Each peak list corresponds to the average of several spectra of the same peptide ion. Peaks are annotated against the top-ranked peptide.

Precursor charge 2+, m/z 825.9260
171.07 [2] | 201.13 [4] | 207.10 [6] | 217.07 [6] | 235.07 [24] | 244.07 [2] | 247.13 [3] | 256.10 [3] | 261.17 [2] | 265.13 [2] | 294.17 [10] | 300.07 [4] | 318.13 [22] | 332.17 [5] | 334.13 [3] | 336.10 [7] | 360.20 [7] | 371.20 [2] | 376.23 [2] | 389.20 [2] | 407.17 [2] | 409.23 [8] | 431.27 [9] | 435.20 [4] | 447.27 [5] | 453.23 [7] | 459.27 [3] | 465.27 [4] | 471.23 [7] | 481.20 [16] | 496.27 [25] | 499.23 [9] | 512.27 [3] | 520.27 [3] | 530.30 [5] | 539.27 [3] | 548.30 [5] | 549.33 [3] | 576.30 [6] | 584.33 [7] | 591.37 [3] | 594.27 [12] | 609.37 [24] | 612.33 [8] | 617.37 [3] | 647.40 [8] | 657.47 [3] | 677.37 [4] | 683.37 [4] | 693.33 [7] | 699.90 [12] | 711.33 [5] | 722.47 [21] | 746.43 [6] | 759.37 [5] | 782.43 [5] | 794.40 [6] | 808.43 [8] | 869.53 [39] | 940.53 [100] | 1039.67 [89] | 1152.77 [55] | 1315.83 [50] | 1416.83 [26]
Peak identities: 207.10 -> a2+, 217.07 -> b2-H2O+, 235.07 -> b2+, 294.17 -> y2+, 318.13 -> b3-H2O+, 336.10 -> b3+, 409.23 -> y3+, 471.23 -> a4+, 481.20 -> b4-H2O+, 496.27 -> y4+, 499.23 -> b4+, 584.33 -> a5+, 591.37 -> y5-H2O+, 594.27 -> b5-H2O+, 609.37 -> y5+, 612.33 -> b5+, 683.37 -> a6+, 693.33 -> b6-H2O+, 699.90 -> y12-H2O++, 711.33 -> b6+, 722.47 -> y6+, 782.43 -> b7+, 869.53 -> y7+, 940.53 -> y8+, 1039.67 -> y9+, 1152.77 -> y10+, 1315.83 -> y11+, 1416.83 -> y12+
Candidate: M[Oxidation]STYLVAFIISDFK
Est. probability: 99%
PTMs: oxidation on M1
Monoisotopic mass: 1649.8375 Da
Cleavages seen: 11 of 13
Residues whose order the peaks leave open: M1-S2, F13-K14

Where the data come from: Taxon: Rattus norvegicus. Fragmentation | CID. Low-resolution MS/MS; allow 0.5 m/z on fragment masses.